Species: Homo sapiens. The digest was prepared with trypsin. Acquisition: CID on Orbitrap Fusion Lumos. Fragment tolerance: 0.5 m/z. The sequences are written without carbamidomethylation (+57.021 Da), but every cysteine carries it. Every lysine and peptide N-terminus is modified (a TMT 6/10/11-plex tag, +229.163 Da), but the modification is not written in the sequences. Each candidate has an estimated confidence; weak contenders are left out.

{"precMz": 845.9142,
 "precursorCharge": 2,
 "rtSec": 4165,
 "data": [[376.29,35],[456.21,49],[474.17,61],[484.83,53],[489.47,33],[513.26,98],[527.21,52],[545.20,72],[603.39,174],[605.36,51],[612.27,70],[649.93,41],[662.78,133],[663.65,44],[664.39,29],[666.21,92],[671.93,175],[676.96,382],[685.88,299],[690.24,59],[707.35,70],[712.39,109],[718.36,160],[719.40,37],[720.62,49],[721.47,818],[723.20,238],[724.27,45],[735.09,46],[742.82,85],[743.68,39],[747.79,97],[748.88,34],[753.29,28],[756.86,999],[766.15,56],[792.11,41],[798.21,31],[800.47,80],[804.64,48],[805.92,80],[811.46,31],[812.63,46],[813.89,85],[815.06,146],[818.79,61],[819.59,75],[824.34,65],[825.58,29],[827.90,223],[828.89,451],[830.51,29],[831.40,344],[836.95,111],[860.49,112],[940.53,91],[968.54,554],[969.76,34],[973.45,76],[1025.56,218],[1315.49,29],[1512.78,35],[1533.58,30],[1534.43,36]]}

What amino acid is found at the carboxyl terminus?
Cysteine [C].

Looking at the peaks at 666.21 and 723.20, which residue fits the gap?
It works out to 56.99, which fits glycine (G) (residue mass 57.02).

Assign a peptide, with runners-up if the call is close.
{"QCSILHGPTFAAC": "almost certain"}

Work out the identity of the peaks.
666.21 [y6]; 723.20 [y7]; 860.49 [y8]; 973.45 [y9]; 605.36 [b3]; 718.36 [b4]; 831.40 [b5]; 968.54 [b6]; 1025.56 [b7]; 513.26 [b7²⁺]; 685.88 [b10²⁺]; 721.47 [b11²⁺]; 1512.78 [b12]; 756.86 [b12²⁺]; 1315.49 [y12-H2O]; 603.39 [b9-H2O²⁺]; 676.96 [b10-H2O²⁺]; 712.39 [b11-H2O²⁺]; 940.53 [a6]; 836.95 [precursor-H2O²⁺]; 719.40 [b4+i]; 724.27 [y7+i]

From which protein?
Mucin-5AC (MUC5AC, P98088), residues 1094 to 1106; number of other genes with the same peptide: 1.

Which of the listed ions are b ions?
b3, b4, b5, b6, b7, b10, b11 and b12.

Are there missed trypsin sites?
Count: 0.

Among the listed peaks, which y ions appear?
y6, y7, y8 and y9.